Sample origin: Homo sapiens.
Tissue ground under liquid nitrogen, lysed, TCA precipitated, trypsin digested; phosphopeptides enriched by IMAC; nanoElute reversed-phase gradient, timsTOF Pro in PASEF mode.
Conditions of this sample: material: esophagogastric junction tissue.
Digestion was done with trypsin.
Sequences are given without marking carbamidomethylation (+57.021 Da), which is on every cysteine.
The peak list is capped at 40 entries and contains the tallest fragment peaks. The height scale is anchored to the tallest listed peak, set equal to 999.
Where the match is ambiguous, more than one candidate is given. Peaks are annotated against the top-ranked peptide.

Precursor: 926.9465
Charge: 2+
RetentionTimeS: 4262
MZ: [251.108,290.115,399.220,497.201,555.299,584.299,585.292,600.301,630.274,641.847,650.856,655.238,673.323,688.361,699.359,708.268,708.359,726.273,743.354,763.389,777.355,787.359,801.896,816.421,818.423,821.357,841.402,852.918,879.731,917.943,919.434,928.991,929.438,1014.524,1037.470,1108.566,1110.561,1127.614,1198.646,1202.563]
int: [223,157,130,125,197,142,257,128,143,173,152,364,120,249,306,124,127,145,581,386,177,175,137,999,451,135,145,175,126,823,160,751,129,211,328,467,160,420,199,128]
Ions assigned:
y2: 251.108
y6: 655.238
y7: 726.273
y10: 1037.470
b7: 688.361
b8: 816.421
b10: 1014.524
b11: 1127.614
b12: 1198.646
y3-H2O: 290.115
y7-H2O: 708.268
y8-H2O: 821.357
parent-H2O^2: 917.943
Candidates:
- IPSAVGYQPTLATDMGTM (0.90)
Mods: none | Formula: C80H129N19O27S2 | Theoretical neutral mass: 1851.8747 Da | Error: +2.0 ppm | Intensity explained: 42% | Bonds covered: 6 of 17 | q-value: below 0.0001